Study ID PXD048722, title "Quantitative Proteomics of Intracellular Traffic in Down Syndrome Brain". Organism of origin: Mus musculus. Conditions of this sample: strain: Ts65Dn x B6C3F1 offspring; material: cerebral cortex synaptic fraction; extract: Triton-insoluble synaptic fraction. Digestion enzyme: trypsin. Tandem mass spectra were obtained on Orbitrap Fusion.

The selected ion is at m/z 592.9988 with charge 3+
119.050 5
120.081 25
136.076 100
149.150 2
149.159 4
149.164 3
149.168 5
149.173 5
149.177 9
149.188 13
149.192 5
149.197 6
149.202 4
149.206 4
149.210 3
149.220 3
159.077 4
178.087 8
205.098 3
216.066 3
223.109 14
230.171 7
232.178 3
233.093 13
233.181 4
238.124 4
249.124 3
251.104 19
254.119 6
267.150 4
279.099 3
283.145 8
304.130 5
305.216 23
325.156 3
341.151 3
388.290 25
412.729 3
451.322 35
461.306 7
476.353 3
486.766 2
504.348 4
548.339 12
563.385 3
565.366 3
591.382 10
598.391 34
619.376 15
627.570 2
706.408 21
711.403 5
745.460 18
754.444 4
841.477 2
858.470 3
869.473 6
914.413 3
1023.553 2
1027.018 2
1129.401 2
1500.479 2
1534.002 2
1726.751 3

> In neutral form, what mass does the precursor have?
1775.975 Da, found by subtracting 1.00728 from the m/z and multiplying the difference by 3.

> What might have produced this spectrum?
{"YSAK[TMTpro]DYFFK[TMTpro]": "99%"}

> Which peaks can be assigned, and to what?
120.081 immonium F; 136.076 immonium Y; 159.077 SA internal; 223.109 a2; 233.093 b2-H2O; 251.104 b2; 279.099 DY internal; 304.130 b3-H2O; 305.216 cleaved tag; 451.322 y1; 476.353 AK[TMTpro]-CO internal; 504.348 AK[TMTpro] internal; 548.339 K[TMTpro]D internal; 591.382 SAK[TMTpro] internal; 598.391 y2; 619.376 AK[TMTpro]D internal; 706.408 SAK[TMTpro]D internal; 711.403 K[TMTpro]DY internal; 745.460 y3; 754.444 b4; 841.477 a5; 858.470 K[TMTpro]DYF internal; 869.473 b5; 1023.553 y5

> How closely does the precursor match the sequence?
theoretical_mz=592.9987; error=+0.1 ppm.